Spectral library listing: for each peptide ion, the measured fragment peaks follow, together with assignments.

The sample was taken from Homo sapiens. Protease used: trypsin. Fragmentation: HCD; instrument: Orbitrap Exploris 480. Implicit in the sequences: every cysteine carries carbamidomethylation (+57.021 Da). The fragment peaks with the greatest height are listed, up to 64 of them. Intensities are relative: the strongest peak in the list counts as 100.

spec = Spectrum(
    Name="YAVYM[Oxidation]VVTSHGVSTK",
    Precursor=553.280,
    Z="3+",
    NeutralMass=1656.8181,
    ions=[(120.081, 3), (129.102, 5, "y1-H2O"), (130.086, 6, "y1-NH3"), (131.465, 3), (136.076, 39, "immonium Y"), (136.079, 3), (147.113, 5, "y1"), (173.128, 5), (187.144, 7), (203.103, 6), (207.113, 24, "a2"), (215.139, 4), (227.296, 100), (230.081, 9), (235.108, 19, "b2"), (235.144, 4), (244.093, 3), (244.166, 3), (253.227, 2), (254.294, 3), (291.166, 11), (303.650, 2), (311.106, 3), (332.601, 3), (346.179, 3, "int. M[Oxidation]VV"), (391.693, 8), (408.714, 3, "y8^2"), (410.174, 8, "int. VYM[Oxidation]"), (427.230, 7), (427.732, 11), (439.629, 3), (442.229, 3), (483.771, 3), (491.283, 11, "y5"), (507.782, 4, "y10^2"), (539.289, 4), (541.235, 4), (544.284, 3), (549.300, 4), (561.244, 3), (562.320, 13), (581.803, 5), (630.834, 4, "y12-CH4SO^2"), (662.833, 5, "y12^2"), (663.334, 14), (663.368, 21), (680.871, 4), (708.377, 7), (708.880, 8), (712.366, 10, "y13^2"), (721.380, 3), (748.385, 4), (763.899, 3), (772.910, 6), (776.451, 9), (782.378, 16), (806.391, 5), (816.420, 11, "y8"), (881.446, 15), (891.478, 5), (915.489, 8, "y9"), (1014.556, 10, "y10"), (1150.732, 3), (1157.083, 3)]
)
Reliability: 99%